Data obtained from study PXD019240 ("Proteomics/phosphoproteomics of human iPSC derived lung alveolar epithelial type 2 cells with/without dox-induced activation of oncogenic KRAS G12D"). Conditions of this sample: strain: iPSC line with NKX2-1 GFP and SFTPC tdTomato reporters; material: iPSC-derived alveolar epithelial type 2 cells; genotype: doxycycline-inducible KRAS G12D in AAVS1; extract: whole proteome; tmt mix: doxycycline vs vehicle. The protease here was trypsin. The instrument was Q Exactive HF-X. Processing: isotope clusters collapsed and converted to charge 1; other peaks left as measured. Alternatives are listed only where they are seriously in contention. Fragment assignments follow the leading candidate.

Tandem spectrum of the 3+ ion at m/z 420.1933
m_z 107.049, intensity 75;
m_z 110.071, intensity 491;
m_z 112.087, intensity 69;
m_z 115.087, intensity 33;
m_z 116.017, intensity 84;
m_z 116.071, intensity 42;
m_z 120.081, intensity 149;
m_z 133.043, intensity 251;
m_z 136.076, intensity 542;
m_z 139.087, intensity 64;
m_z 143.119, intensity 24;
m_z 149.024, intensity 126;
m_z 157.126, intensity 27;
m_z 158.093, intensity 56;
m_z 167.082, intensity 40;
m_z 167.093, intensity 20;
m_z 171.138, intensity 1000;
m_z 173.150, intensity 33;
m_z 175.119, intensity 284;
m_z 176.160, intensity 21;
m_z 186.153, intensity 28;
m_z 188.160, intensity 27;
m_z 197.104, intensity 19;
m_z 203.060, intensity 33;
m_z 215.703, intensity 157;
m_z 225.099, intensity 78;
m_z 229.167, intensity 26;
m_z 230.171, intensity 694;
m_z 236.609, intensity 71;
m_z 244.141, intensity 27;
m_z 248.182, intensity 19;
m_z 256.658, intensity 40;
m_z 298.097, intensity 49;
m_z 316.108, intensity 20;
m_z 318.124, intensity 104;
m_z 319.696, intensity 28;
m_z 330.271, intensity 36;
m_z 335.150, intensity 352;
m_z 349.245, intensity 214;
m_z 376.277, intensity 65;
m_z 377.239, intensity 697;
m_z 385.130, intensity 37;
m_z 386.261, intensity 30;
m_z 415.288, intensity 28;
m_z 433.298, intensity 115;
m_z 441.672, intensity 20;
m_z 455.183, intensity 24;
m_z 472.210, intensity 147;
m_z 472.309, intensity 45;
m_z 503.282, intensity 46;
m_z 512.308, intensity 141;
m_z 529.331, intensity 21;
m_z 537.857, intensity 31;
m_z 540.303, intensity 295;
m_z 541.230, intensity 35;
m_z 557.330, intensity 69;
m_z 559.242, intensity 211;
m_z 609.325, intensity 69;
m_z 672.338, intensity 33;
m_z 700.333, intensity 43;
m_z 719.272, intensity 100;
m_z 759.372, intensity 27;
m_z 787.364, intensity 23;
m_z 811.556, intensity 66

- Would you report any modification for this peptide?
  Yes, specifically a TMT 6/10/11-plex tag on the N-terminus, carbamidomethylation on C3 and carbamidomethylation on C6.

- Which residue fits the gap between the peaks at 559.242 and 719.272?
  Difference 160.030, in line with cysteine (C) with carbamidomethylation (residue mass 160.031).

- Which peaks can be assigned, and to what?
  - imm H, 110.071
- imm R-NH3, 112.087
- imm F, 120.081
- imm C(cam), 133.043
- imm Y, 136.076
- y1-NH3, 158.093
- y1, 175.119
- SH-CO internal, 197.104
- SH internal, 225.099
- whole tag, 230.171
- y3²⁺, 236.609
- HC(cam) internal, 298.097
- y2-NH3, 318.124
- y2, 335.150
- a1, 349.245
- b1, 377.239
- C(cam)SH internal, 385.130
- y6²⁺, 441.672
- y3-NH3, 455.183
- y3, 472.210
- a2, 512.308
- b2, 540.303
- y4-H2O, 541.230
- y4, 559.242
- a3, 672.338
- b3, 700.333
- y5, 719.272
- a4, 759.372
- b4, 787.364

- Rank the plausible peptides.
  (tmt)-FYC(cam)SHC(cam)R
Posterior probability: 0.99

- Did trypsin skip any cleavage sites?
  The peptide contains none.